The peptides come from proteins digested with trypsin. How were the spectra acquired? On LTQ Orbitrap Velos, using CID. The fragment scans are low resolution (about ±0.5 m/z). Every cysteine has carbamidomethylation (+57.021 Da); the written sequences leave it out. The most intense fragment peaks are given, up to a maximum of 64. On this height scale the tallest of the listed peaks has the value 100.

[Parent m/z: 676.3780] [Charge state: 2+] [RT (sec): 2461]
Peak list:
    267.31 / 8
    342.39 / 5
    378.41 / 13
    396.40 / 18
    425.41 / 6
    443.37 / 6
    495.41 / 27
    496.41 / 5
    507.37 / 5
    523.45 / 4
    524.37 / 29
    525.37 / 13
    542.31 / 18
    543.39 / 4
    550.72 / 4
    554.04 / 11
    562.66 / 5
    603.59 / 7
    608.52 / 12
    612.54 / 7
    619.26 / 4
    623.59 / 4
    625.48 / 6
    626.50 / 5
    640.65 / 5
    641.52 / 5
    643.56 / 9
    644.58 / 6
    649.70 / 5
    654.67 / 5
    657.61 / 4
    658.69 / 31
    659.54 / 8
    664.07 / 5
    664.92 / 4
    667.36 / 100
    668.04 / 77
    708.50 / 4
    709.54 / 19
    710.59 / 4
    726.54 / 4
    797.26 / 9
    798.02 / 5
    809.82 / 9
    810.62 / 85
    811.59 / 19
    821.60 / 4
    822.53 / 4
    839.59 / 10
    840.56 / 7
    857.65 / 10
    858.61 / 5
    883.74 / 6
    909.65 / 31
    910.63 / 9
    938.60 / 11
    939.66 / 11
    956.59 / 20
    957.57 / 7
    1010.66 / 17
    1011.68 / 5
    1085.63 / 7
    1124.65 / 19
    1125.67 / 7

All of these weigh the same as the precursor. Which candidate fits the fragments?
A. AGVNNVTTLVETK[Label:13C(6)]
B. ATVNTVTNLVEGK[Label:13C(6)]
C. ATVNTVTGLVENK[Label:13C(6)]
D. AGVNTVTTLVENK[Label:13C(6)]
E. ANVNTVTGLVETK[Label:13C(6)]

Result: D, AGVNTVTTLVENK[Label:13C(6)]. Matched b and y fragment ions: 7 for A, 2 for B, 9 for C, 19 for D and 1 for E.

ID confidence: 99%
Marked peaks: 667.36 [p-H2O^2]; 810.62 [y7]; 909.65 [y8]; 524.37 [b6-H2O]; 495.41 [y4]; 956.59 [b10]; 1124.65 [y10]; 811.59 [y7 isotope]; 709.54 [y6]; 396.40 [y3]; 542.31 [b6]; 1010.66 [y9]; 378.41 [y3-H2O]; 608.52 [y5]; 554.04 [y10-H2O^2]; 939.66 [b10-NH3]; 938.60 [b10-H2O]; 857.65 [b9]; 839.59 [b9-H2O]; 910.63 [y8 isotope]; 643.56 [b7]; 267.31 [y2]; 957.57 [b10 isotope]; 1085.63 [b11]; 612.54 [y11^2]; 1125.67 [y10 isotope]; 443.37 [b5]; 625.48 [b7-H2O]; 425.41 [b5-H2O]; 858.61 [b9 isotope]; 496.41 [y4 isotope]; 342.39 [b4]; 1011.68 [y9 isotope]; 543.39 [b6 isotope]; 710.59 [y6 isotope]; 726.54 [b8-H2O]